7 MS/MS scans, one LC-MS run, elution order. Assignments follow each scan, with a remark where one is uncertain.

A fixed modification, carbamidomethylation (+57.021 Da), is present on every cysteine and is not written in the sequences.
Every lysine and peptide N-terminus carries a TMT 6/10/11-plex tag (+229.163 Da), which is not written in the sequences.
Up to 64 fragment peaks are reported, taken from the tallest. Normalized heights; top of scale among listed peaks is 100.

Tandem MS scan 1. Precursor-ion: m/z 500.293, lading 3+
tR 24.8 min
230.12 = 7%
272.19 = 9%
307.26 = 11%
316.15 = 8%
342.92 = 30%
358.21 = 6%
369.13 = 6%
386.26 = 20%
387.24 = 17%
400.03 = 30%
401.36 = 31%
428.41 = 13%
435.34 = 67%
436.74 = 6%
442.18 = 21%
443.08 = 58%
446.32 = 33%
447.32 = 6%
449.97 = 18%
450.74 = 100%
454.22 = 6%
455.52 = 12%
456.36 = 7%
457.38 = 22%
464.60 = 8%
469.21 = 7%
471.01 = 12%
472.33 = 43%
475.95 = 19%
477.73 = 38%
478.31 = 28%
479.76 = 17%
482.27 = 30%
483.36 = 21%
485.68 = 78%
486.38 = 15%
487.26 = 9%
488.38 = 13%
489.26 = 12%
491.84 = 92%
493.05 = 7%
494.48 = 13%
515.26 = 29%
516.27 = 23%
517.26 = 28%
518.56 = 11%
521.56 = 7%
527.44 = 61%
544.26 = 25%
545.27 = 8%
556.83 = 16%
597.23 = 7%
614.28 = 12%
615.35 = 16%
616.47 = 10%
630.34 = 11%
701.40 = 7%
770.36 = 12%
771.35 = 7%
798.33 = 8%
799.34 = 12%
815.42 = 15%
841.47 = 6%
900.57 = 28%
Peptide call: ATNPANALAGTLR
Estimated confidence: very high
Molecular formula: C61[13C]4H112N19[15N]O20 | Explained intensity: 26% | Backbone bonds with an ion: 5 of 12 | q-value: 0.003
Fragment matches: 446.32 -> y4, 517.26 -> y5 +A, 630.34 -> y6 +L, 701.40 -> y7 +A, 815.42 -> y8 +N, 798.33 -> b6, 435.34 -> b7++ +A, 491.84 -> b8++ +L, 527.44 -> b9++ +A, 597.23 -> b11-H2O++, 488.38 -> a3, 494.48 -> parent-H2O+++, 447.32 -> y4 iso1

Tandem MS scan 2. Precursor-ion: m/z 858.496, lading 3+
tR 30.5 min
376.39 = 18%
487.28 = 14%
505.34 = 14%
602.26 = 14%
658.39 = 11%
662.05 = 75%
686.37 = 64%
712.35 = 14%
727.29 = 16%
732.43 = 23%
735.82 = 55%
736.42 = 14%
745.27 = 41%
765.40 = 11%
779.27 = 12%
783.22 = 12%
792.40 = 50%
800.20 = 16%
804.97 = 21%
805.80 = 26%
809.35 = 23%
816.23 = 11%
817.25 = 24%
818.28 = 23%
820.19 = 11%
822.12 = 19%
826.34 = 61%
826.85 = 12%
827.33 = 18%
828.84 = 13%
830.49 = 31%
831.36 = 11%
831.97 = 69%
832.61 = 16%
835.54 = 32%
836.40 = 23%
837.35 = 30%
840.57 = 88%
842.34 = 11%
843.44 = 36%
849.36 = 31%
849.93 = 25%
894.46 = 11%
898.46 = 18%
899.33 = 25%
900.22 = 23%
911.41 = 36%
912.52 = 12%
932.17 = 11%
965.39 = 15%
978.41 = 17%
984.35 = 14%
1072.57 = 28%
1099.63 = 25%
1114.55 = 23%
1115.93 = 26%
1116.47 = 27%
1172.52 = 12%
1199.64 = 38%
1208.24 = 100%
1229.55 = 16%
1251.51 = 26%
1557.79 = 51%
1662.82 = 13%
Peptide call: LSGPQAQPAGDKAEFIEK
Estimated confidence: very high
Molecular formula: C107[13C]12H192N25[15N]3O34 | Explained intensity: 32% | Backbone bonds with an ion: 12 of 17 | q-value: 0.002
Fragment matches: 376.39 -> y1 +K, 505.34 -> y2 +E, 765.40 -> y4 +FI, 894.46 -> y5 +E, 965.39 -> y6 +A, 662.05 -> y7++ +K, 1662.82 -> y11, 831.97 -> y11++, 1072.57 -> y16++, 1116.47 -> y17++ +S, 487.28 -> b3 +LSG, 712.35 -> b5 +PQ, 911.41 -> b7 +AQ, 1251.51 -> b11, 804.97 -> b12++ +K, 840.57 -> b13++ +A, 978.41 -> b15++ +EF, 1099.63 -> b17++ +IE, 783.22 -> b6 or y10++, 912.52 -> b7 iso1

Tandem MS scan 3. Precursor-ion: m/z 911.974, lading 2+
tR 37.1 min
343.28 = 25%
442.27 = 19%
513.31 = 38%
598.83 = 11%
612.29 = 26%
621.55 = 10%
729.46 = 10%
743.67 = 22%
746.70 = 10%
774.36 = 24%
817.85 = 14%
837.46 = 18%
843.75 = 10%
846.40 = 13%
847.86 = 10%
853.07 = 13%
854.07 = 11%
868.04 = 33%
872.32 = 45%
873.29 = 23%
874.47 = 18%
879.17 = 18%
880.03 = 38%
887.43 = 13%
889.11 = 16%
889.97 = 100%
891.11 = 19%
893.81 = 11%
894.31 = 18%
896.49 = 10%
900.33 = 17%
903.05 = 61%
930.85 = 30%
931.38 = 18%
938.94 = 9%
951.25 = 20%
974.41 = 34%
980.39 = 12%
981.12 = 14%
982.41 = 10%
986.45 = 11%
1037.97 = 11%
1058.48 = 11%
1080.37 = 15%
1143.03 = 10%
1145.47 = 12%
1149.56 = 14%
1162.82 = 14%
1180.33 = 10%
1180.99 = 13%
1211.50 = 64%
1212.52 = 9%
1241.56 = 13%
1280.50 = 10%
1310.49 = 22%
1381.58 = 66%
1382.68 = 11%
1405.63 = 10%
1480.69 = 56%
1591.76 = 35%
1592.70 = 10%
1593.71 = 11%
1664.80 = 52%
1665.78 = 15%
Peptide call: LVAVMENYQQADGR
Estimated confidence: very high
Molecular formula: C75[13C]4H128N21[15N]O25S | Explained intensity: 45% | Backbone bonds with an ion: 10 of 13 | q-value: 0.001
Fragment matches: 837.46 -> y7, 951.25 -> y8 +N, 1080.37 -> y9 +E, 1211.50 -> y10 +M, 1310.49 -> y11 +V, 1381.58 -> y12 +A, 1480.69 -> y13 +V, 343.28 -> b1 +L, 442.27 -> b2 +V, 513.31 -> b3 +A, 612.29 -> b4 +V, 743.67 -> b5 +M, 872.32 -> b6 +E, 986.45 -> b7 +N, 1149.56 -> b8 +Y, 1405.63 -> b10 +QQ, 1591.76 -> b12 +AD, 903.05 -> parent-H2O++, 873.29 -> b6 iso1, 1212.52 -> y10 iso1, 1382.68 -> y12 iso1, 1592.70 -> b12 iso1

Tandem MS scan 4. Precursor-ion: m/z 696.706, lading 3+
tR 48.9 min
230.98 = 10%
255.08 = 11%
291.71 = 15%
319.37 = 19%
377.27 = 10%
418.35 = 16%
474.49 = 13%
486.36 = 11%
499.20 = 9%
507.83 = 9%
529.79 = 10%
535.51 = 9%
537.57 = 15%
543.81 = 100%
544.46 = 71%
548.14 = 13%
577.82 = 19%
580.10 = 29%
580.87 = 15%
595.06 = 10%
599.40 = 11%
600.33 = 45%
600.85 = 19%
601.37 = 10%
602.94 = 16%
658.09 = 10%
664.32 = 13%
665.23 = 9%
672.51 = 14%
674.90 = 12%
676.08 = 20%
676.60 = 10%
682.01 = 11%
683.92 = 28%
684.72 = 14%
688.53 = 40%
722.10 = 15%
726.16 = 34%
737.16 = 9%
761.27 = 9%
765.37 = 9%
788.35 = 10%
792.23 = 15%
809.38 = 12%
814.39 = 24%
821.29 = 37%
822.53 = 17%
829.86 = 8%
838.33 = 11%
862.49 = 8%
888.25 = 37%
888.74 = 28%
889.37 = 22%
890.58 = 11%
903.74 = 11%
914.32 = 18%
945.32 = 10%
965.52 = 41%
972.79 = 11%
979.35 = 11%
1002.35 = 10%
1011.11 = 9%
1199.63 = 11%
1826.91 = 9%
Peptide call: RLVPFEDLPDEEVGSR with an M+1 precursor
Estimated confidence: moderate
Fragment matches: 319.37 -> y3 +GSR, 418.35 -> y4 +V, 676.60 -> y6 +EE, 888.25 -> y8 +PD, 486.36 -> b6++, 543.81 -> b7++ +D, 1199.63 -> b8 +L, 600.33 -> b8++

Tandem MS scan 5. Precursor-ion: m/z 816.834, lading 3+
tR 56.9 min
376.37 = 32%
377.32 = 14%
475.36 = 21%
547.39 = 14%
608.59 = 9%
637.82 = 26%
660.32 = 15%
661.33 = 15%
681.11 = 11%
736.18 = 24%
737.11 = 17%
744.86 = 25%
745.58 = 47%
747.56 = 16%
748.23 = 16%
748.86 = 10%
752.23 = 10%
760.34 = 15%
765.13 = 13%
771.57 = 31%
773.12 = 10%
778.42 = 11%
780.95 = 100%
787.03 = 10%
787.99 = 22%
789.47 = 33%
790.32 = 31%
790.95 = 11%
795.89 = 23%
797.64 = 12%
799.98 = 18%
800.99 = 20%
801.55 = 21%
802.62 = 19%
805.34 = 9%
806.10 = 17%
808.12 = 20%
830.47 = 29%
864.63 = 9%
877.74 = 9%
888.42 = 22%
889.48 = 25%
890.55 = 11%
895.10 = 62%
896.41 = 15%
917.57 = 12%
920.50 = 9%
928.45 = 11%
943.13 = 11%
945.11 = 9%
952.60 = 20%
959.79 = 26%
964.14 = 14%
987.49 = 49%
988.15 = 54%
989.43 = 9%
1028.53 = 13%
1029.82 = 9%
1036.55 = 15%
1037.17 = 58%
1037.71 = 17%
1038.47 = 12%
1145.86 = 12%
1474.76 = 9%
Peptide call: unknown

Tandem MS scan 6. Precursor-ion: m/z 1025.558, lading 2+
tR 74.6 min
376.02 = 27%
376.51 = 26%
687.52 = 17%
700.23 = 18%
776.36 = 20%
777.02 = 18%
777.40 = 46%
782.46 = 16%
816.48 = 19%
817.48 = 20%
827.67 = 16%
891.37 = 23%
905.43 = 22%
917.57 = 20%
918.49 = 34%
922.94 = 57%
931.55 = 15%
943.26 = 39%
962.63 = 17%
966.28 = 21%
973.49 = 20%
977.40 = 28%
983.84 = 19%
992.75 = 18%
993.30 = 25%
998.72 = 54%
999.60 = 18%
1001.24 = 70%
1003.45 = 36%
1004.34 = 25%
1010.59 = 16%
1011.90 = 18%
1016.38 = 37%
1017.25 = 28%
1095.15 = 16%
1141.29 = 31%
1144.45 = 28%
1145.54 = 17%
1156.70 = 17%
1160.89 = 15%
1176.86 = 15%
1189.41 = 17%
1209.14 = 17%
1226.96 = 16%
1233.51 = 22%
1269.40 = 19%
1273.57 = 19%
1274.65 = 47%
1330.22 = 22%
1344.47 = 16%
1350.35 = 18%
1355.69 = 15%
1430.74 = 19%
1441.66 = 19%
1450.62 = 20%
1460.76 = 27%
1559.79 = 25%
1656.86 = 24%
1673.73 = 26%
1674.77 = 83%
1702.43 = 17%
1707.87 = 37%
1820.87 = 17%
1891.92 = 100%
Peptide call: LN(+0.98)TEETVQEWVDK
Estimated confidence: low
Competing matches: LNTEETVQ(+0.98)EWVDK [very low]; LNTEETVQEWVDK with an M+1 precursor [very low]
Fragment matches (top candidate): 776.36 -> y4, 905.43 -> y5 +E, 1707.87 -> y12, 817.48 -> b5, 918.49 -> b6 +T, 1274.65 -> b9 +VQE, 1460.76 -> b10 +W, 1559.79 -> b11 +V, 1674.77 -> b12 +D, 1656.86 -> b12-H2O, 1016.38 -> parent-H2O++

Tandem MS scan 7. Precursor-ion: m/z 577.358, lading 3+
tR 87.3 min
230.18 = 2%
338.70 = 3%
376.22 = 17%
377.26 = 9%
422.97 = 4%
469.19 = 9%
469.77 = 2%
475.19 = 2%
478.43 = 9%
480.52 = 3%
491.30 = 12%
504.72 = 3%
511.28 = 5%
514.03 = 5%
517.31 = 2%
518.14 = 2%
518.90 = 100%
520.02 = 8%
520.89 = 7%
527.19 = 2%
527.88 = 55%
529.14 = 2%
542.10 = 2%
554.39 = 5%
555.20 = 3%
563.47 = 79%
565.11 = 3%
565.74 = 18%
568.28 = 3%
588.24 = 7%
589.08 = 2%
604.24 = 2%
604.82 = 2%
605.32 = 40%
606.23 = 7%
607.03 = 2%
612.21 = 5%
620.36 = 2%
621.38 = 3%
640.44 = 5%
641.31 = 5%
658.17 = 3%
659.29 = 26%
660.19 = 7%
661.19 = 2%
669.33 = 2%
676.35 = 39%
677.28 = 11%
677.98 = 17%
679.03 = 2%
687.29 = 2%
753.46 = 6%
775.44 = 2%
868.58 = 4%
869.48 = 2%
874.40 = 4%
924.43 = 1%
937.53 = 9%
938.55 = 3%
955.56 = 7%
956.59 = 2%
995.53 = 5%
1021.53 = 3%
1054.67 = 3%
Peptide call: LALLLDSVANDK
Estimated confidence: very high
Molecular formula: C72[13C]8H138N16[15N]2O23 | Explained intensity: 77% | Backbone bonds with an ion: 8 of 11 | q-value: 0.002
Fragment matches: 376.22 -> y1 +K, 491.30 -> y2 +D, 605.32 -> y3 +N, 676.35 -> y4 +A, 338.70 -> y4++, 775.44 -> y5 +V, 640.44 -> b4, 753.46 -> b5 +L, 868.58 -> b6 +D, 955.56 -> b7 +S, 478.43 -> b7++, 1054.67 -> b8 +V, 527.88 -> b8++, 563.47 -> b9++ +A, 620.36 -> b10++ +N, 677.98 -> b11++ +D, 588.24 -> y3-NH3, 937.53 -> b7-H2O, 469.19 -> b7-H2O++, 518.90 -> b8-H2O++, 659.29 -> y4-NH3 or y10++, 589.08 -> y3-NH3 iso1, 606.23 -> y3 iso1, 677.28 -> y4 iso1, 869.48 -> b6 iso1, 938.55 -> b7-H2O iso1, 956.59 -> b7 iso1

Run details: Derived from Escherichia coli. Proteins were digested with trypsin. Run on Orbitrap Fusion, fragmented with CID. Fragments were measured at unit resolution, so match them within 0.5 m/z.